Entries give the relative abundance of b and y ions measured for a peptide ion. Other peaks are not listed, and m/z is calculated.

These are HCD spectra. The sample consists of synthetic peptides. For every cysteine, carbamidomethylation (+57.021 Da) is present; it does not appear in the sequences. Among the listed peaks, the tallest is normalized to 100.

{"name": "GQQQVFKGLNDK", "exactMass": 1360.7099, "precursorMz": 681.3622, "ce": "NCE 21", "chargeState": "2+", "mz_array": [147.113, 186.087, 262.140, 314.146, 376.183, 442.204, 541.273, 546.288, 588.822, 674.383, 688.341, 821.452, 920.520, 986.542, 1048.579, 1176.637, 1215.612], "intensity_array": [41, 41, 20, 51, 11, 16, 52, 100, 90, 43, 18, 81, 61, 22, 51, 20, 15], "assignment": ["y1", "b2", "y2", "b3", "y3", "b4", "b5", "y5", "y10^2", "y6", "b6", "y7", "y8", "b9", "y9", "y10", "b11"]}

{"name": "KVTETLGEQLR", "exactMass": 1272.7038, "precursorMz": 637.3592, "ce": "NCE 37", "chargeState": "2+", "mz_array": [175.119, 228.171, 288.203, 329.218, 358.208, 408.732, 416.262, 458.261, 545.304, 559.309, 602.326, 672.393, 715.410, 729.414, 816.457, 858.457, 945.500, 986.515, 1046.548, 1099.599, 1145.616], "intensity_array": [21, 13, 4, 4, 1, 1, 14, 2, 5, 1, 37, 1, 24, 1, 41, 1, 24, 1, 100, 1, 28], "assignment": ["y1", "b2", "y2", "b3", "y6^2", "y7^2", "y3", "b4", "y4", "b5", "y5", "b6", "y6", "b7", "y7", "b8", "y8", "b9", "y9", "b10", "y10"]}

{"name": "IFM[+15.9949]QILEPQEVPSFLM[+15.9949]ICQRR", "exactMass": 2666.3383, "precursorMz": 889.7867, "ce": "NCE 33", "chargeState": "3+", "mz_array": [175.119, 261.160, 331.220, 408.195, 459.279, 536.254, 619.309, 649.338, 662.337, 711.871, 732.393, 762.422, 776.392, 840.421, 879.429, 888.948, 891.464, 953.469, 992.513, 1010.011, 1066.553, 1130.583, 1204.100, 1323.666], "intensity_array": [10, 20, 1, 28, 1, 39, 1, 15, 10, 9, 1, 2, 3, 3, 1, 100, 2, 26, 2, 56, 14, 11, 2, 2], "assignment": ["y1", "b2", "y2", "b3", "y3", "b4", "y4", "b5", "y10^2", "y11^2", "y5", "b6", "y12^2", "y13^2", "y6", "y14^2", "b7", "y15^2", "y7", "y16^2", "y17^2", "y18^2", "y19^2", "y10"]}

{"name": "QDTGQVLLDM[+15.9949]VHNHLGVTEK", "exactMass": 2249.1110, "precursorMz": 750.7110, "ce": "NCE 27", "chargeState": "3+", "mz_array": [147.113, 244.093, 276.155, 345.140, 377.203, 402.162, 517.773, 530.221, 533.293, 629.289, 640.824, 698.338, 742.373, 754.880, 783.436, 811.422, 860.956, 897.479, 924.985, 937.465, 953.496, 1004.020, 1034.538, 1061.533], "intensity_array": [8, 17, 2, 6, 8, 12, 3, 5, 8, 4, 12, 26, 9, 47, 2, 100, 58, 7, 7, 5, 20, 33, 6, 9], "assignment": ["y1", "b2", "y2", "b3", "y3", "b4", "y9^2", "b5", "y5", "b6", "y11^2", "y12^2", "b7", "y13^2", "y7", "y14^2", "y15^2", "y8", "y16^2", "b17^2", "y17^2", "y18^2", "y9", "y19^2"]}

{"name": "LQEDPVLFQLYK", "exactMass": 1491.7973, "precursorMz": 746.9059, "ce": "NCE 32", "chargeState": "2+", "mz_array": [147.113, 242.150, 310.176, 371.193, 423.260, 486.219, 504.300, 551.319, 561.813, 583.272, 682.341, 698.387, 795.425, 811.471, 910.540, 942.493, 1007.592, 1070.552, 1122.619, 1251.662, 1379.721], "intensity_array": [10, 100, 15, 12, 11, 13, 8, 20, 1, 2, 5, 36, 3, 29, 8, 9, 89, 1, 26, 50, 1], "assignment": ["y1", "b2", "y2", "b3", "y3", "b4", "y8^2", "y4", "y9^2", "b5", "b6", "y5", "b7", "y6", "y7", "b8", "y8", "b9", "y9", "y10", "y11"]}

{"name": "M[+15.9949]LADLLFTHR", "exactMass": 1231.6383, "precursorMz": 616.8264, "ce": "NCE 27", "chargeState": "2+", "mz_array": [175.119, 261.127, 312.178, 332.164, 393.735, 413.226, 447.191, 451.248, 486.767, 543.309, 560.294, 673.378, 786.462, 820.427, 901.489, 921.475, 972.526, 1058.534, 1085.610], "intensity_array": [13, 49, 13, 34, 3, 29, 26, 4, 14, 4, 69, 58, 37, 3, 70, 1, 100, 2, 11], "assignment": ["y1", "b2", "y2", "b3", "y6^2", "y3", "b4", "y7^2", "y8^2", "y9^2", "y4", "y5", "y6", "b7", "y7", "b8", "y8", "b9", "y9"]}

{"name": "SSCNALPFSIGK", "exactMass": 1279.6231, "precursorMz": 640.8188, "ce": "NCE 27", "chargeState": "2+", "mz_array": [147.113, 175.071, 204.134, 317.218, 404.250, 449.145, 473.771, 520.182, 551.319, 553.787, 633.266, 648.372, 761.456, 832.493, 946.536, 1077.503, 1106.566], "intensity_array": [33, 3, 41, 4, 7, 2, 7, 17, 3, 11, 11, 100, 31, 17, 25, 3, 4], "assignment": ["y1", "b2", "y2", "y3", "y4", "b4", "y9^2", "b5", "y5", "y10^2", "b6", "y6", "y7", "y8", "y9", "b10", "y10"]}

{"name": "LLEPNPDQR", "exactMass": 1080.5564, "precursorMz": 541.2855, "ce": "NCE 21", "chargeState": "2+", "mz_array": [175.119, 227.175, 258.132, 303.178, 315.154, 356.218, 363.680, 418.204, 428.201, 453.271, 484.743, 515.257, 567.314, 629.300, 726.353, 779.393, 855.396, 907.452, 968.480], "intensity_array": [1, 56, 1, 9, 2, 49, 38, 1, 30, 1, 4, 10, 2, 2, 100, 3, 28, 1, 1], "assignment": ["y1", "b2", "y4^2", "y2", "y5^2", "b3", "y6^2", "y3", "y7^2", "b4", "y8^2", "y4", "b5", "y5", "y6", "b7", "y7", "b8", "y8"]}